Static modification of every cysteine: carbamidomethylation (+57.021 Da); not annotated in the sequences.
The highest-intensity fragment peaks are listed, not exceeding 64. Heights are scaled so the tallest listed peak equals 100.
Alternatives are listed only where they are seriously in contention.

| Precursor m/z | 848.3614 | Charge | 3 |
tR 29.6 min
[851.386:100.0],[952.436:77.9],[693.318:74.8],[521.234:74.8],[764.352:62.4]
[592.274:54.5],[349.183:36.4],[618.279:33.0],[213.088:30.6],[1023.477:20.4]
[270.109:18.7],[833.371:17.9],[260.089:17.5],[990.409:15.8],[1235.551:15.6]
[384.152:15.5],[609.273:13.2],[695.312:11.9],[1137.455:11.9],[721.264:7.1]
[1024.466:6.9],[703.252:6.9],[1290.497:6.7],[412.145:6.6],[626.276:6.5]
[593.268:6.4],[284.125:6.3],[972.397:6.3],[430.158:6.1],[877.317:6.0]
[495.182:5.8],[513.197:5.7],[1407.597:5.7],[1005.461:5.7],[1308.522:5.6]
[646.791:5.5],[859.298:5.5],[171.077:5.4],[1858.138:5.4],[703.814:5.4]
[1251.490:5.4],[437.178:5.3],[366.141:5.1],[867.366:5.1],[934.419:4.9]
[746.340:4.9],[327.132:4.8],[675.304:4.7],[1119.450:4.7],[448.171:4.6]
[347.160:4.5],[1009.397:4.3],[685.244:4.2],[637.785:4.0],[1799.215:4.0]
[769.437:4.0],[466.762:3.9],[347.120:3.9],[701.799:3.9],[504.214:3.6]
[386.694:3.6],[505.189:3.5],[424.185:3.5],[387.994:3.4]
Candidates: {"SGDSTGSESSIEGGGPDATSATAGDSSR": "99%"}
Mods: none | Theoretical neutral mass: 2542.0539 Da | Matched intensity: 84% | Backbone bonds with an ion: 17 of 27 | Organism: Homo sapiens | Order taken from the database: S1-D3, S7-E8, S9-E12, P16-D17, G24-D25, S26-R28
Peak assignments:
y3	349.18
y5	521.23
y6	592.27
y7	693.32
y7^2	347.16
y8	764.35
y9	851.39
y10	952.44
y11	1023.48
y13	1235.55
y13^2	618.28
y14^2	646.79
y15^2	675.30
y16^2	703.81
b3	260.09
b4	347.12
b5	448.17
b6	505.19
b8	721.26
b12	1137.46
b14	1251.49
b15	1308.52
y8-H2O	746.34
y9-H2O	833.37
y10-H2O	934.42
y11-H2O	1005.46
y13-H2O^2	609.27
y14-H2O^2	637.79
b5-H2O	430.16
b8-H2O	703.25
b10-H2O	877.32
b11-H2O	990.41
b12-H2O	1119.45
b15-H2O	1290.50
int(PD)	213.09
int(GPD)	270.11
int(PDA)	284.13
int(GGPD)	327.13

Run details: Sample origin: Homo sapiens. Fragmentation by HCD.